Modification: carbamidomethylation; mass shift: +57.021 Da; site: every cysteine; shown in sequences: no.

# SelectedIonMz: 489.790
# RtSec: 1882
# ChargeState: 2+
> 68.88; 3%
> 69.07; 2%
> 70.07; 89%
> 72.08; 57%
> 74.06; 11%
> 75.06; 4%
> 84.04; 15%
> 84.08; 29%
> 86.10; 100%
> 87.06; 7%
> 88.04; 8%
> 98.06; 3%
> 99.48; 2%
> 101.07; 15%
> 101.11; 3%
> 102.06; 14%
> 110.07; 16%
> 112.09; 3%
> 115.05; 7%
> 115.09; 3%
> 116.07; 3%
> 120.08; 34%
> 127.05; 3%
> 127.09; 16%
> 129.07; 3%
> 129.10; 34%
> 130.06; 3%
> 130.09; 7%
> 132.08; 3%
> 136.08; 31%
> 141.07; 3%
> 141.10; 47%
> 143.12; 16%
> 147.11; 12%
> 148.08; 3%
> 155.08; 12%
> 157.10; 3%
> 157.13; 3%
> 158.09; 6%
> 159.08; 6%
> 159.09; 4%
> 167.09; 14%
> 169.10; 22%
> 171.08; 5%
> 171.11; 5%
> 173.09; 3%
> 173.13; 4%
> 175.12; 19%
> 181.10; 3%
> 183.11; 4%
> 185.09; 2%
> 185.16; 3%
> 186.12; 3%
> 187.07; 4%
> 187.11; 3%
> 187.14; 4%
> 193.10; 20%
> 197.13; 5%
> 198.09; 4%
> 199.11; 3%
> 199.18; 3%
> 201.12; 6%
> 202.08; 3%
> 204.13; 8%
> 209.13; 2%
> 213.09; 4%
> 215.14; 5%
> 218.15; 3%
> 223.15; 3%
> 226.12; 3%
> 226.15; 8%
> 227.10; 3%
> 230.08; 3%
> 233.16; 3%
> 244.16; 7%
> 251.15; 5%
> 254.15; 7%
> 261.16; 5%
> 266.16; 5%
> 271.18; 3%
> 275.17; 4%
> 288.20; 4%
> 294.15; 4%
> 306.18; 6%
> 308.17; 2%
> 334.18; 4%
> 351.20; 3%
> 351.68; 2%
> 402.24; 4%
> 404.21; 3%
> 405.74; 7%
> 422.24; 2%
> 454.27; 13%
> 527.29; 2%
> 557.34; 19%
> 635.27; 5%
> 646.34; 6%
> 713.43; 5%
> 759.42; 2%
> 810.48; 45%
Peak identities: 70.07 imm. P; 72.08 imm. V; 74.06 imm. T; 86.10 imm. L/I; 112.09 imm. R-NH3; 127.09 int. PG-CO; 129.10 int. GV-CO; 141.10 a2; 155.08 int. PG; 157.10 int. GV; 158.09 y1-NH3; 169.10 b2; 175.12 y1; 187.14 int. IT-CO; 197.13 int. VP; 215.14 int. IT; 254.15 int. PGV; 351.20 int. PPGV; 405.74 y8++; 422.24 b5; 454.27 y9++; 557.34 y5; 713.43 y7; 810.48 y8
First choice: APPGVPAITR
Match confidence: 90%
Matched intensity: 53%
Bond coverage: 5 of 9
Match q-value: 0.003
Protein's organism: Phaeodactylum tricornutum
Measured neutral mass: 977.565 Da
Order not shown by the fragments: G4-V5, P6-T9

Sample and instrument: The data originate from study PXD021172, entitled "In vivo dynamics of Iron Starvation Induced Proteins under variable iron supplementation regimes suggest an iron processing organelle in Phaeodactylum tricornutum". Origin (species): Phaeodactylum tricornutum. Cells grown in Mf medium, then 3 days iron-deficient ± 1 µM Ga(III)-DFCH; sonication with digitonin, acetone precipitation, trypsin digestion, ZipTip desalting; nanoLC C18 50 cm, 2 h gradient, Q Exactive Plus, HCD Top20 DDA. Sample conditions: material: cells. The proteins underwent trypsin digestion. Instrument | Q Exactive Plus.